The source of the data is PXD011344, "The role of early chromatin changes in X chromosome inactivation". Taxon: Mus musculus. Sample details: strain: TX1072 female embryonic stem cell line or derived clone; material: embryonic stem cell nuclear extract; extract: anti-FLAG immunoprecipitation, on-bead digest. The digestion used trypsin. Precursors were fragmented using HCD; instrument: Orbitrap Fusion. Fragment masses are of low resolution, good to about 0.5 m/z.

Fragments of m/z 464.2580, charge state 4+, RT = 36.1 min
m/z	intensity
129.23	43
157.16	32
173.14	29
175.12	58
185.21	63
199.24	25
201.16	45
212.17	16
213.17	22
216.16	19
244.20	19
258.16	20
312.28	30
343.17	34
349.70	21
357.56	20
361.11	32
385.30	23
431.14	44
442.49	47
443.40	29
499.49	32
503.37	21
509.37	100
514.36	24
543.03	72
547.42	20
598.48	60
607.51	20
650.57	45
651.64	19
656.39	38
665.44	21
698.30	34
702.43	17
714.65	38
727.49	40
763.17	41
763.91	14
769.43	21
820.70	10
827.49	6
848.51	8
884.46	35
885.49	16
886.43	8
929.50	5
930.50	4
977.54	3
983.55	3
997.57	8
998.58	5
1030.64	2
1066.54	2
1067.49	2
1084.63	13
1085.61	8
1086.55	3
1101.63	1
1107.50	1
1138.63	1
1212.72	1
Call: LASAVLSQSLDLSEKHR - confident
Chemical formula: C79H136N24O27
Error: +1.2 ppm
Bonds covered: 11 of 16
Source protein: Unconventional myosin-IXb (Myo9b, Q9QY06)
Residues: 1294-1310
Residues whose order the peaks leave open: L1-A2, S3-A4, V5-L6, S13-K15
Ion assignments: 175.12 = y1, 312.28 = y2, 656.39 = y5, 769.43 = y6, 385.30 = y6++, 884.46 = y7, 997.57 = y8, 499.49 = y8++, 1084.63 = y9, 543.03 = y9++, 1212.72 = y10, 650.57 = y11++, 185.21 = b2, 343.17 = b4, 1066.54 = y9-H2O, 763.17 = b15-H2O++, 244.20 = a3, 157.16 = a2 or y1-H2O, 885.49 = y7 13C, 998.58 = y8 13C, 1067.49 = y9-H2O 13C